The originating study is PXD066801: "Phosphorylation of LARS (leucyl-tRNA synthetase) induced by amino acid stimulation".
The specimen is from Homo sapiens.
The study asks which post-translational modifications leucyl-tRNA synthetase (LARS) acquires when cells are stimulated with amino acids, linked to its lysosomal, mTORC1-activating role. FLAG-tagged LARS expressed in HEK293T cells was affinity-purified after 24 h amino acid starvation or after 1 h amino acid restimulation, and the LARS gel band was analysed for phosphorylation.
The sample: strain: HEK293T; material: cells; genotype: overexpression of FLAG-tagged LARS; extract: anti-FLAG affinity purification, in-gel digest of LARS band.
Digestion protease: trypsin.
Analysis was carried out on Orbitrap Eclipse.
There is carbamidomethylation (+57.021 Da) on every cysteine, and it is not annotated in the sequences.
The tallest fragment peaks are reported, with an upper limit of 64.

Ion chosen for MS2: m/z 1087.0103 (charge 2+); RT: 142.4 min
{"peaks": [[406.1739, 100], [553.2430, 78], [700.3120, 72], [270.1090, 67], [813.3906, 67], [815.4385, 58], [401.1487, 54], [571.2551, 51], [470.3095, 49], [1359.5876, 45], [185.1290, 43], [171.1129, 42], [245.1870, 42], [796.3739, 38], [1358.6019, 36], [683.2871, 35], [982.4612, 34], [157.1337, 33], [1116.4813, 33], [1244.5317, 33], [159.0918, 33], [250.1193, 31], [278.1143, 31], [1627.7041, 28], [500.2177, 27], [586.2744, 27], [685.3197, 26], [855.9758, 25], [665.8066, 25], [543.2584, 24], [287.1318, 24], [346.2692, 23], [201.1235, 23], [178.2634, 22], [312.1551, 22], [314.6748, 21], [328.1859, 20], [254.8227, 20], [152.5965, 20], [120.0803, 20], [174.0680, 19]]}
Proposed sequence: NYQFFIGENMNPDGMVALL
Probability correct: 0.99
Mods: none
Calculated mass: 2172.0020 Da
Share of listed intensity explained: 65%
Backbone bonds with an ion: 9 of 18
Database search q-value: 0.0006
Protein match: Translationally-controlled tumor protein (TPT1, P13693)
Position in protein: 131-149
Protein's organism: Homo sapiens
Precursor neutral mass: 2172.006 Da
Cleavage: one end was not made by the enzyme
Order not fixed by the main ion series: N1-Y2, G7-M10, P12-G14, M15-A17
Explained peaks: 245.19 y2; 815.44 y8; 278.11 b2; 406.17 b3; 553.24 b4; 700.31 b5; 813.39 b6; 1244.53 b10; 1358.60 b11; 1627.70 b14; 683.29 b5-NH3; 796.37 b6-NH3; 250.12 a2; 157.13 int(AL-CO); 171.11 int(IG); 185.13 int(AL); 270.11 int(PDG); 401.15 int(PDGM); 500.22 int(PDGMV); 571.26 int(PDGMVA); 120.08 immonium F